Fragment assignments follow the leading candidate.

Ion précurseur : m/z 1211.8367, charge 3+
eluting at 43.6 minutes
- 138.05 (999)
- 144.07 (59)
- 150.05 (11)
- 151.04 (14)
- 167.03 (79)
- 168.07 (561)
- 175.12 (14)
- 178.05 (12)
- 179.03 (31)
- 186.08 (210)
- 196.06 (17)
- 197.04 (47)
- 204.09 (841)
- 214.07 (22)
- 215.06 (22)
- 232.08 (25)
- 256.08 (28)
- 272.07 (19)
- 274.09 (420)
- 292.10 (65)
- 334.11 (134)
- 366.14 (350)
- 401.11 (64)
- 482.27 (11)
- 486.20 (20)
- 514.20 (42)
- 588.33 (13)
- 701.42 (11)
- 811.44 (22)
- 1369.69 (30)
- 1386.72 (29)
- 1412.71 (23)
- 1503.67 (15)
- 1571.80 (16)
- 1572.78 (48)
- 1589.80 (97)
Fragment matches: none
Interpretation: no reliable match
Neutral mass: 3632.488 Da

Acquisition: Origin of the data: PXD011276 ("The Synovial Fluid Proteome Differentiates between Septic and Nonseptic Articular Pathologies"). Species: Equus caballus. Conditions of this sample: material: synovial fluid; health: osteoarthritis; extract: ProteoMiner low-abundance protein enrichment, on-bead tryptic digest. The protease here was trypsin. The data come from Q Exactive.